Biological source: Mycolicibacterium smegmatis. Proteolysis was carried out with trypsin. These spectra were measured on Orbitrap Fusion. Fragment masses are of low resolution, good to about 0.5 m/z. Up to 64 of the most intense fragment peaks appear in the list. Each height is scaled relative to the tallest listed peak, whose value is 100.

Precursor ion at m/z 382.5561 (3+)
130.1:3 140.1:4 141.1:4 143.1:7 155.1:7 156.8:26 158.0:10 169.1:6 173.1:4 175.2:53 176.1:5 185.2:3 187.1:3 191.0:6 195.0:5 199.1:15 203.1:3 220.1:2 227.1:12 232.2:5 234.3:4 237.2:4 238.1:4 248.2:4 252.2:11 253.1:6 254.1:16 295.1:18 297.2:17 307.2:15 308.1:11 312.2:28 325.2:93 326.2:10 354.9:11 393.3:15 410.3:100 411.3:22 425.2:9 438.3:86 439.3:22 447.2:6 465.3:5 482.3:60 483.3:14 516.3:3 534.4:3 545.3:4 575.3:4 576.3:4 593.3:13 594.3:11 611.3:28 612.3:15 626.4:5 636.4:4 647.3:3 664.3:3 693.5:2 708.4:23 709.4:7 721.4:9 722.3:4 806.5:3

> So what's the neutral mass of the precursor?
Mass (neutral) 1144.646 Da, computed as (m/z − 1.00728) × 3.

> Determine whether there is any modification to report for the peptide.
No, none to report.

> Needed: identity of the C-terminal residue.
It is arginine (R).

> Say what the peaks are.
410.3 → a4+
325.2 → b3+
438.3 → b4+
482.3 → y4+
175.2 → y1+
611.3 → y5+
312.2 → y2+
156.8 → y2++
708.4 → y6+
439.3 → b4+ isotope
295.1 → y2-NH3+
297.2 → a3+
254.1 → b2+
307.2 → b3-H2O+
483.3 → y4+ isotope
593.3 → y5-H2O+
354.9 → y6++
158.0 → y1-NH3+
721.4 → b7+
425.2 → y3+
709.4 → y6+ isotope
465.3 → y4-NH3+
722.3 → b7+ isotope
664.3 → b6+

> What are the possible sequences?
RPALPEGIHR
Posterior probability: 0.99
Lower-ranked matches: none in contention

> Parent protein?
Holo-[acyl-carrier-protein] synthase (acpS, A0R1H6), residues 72 to 81.

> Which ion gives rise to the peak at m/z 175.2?
Ion y1+ is the peak at m/z 175.2: the last residue (R), charge 1+.

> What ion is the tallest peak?
Ion a4+ is the peak at m/z 410.3: the first 4 residues (RPAL), charge 1+, minus CO.

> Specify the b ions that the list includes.
b2, b3, b4, b6 and b7.